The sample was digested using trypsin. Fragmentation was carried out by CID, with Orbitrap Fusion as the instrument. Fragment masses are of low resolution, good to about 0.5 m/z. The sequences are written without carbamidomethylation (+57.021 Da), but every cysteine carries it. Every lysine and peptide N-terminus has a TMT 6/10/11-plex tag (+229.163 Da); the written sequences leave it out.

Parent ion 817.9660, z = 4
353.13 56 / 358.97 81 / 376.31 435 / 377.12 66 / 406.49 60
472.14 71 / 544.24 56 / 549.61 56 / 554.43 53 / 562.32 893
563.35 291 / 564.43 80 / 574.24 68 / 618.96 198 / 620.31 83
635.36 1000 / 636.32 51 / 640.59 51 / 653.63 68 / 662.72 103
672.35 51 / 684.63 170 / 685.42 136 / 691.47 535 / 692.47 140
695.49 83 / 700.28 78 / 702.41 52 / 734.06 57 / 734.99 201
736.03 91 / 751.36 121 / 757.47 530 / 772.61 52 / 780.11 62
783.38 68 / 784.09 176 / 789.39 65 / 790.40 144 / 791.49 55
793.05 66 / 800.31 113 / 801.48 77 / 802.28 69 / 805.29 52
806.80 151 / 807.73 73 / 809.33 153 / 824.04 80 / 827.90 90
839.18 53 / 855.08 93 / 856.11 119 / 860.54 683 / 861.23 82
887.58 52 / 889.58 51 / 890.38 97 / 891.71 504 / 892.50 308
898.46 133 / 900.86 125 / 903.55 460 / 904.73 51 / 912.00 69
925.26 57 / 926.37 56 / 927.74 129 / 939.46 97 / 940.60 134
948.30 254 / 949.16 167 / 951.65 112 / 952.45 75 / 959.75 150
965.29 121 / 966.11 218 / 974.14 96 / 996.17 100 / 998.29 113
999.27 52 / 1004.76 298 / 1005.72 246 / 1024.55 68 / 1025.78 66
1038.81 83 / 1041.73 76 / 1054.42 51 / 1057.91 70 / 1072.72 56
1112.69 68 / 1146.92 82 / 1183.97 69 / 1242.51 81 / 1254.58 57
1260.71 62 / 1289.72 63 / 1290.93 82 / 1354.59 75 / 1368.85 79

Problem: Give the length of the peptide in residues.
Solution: Length: 24 residues.

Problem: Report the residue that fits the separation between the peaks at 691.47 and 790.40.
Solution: The gap is 98.93, which matches valine (V), residue mass 99.07.

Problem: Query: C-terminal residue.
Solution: Lysine (K)

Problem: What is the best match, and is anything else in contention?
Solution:
#1 IIELLNVTELTQNALINDELVEWK, 0.99

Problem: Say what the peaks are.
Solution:
376.31  y1
377.12  y1 iso1
562.32  y2
563.35  y2 iso1
691.47  y3
692.47  y3 iso1
790.40  y4
791.49  y4 iso1
856.11  b13^2+
891.71  b14^2+
900.86  y13^2+
903.55  y5
904.73  y5 iso1
948.30  b15^2+
951.65  y14^2+
1004.76  b16^2+
1072.72  y16^2+
1289.72  b21^2+

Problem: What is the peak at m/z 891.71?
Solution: The peak at m/z 891.71 is b14^2+: the first 14 residues (IIELLNVTELTQNA), charge 2+.

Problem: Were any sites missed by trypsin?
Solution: Missed sites: 0.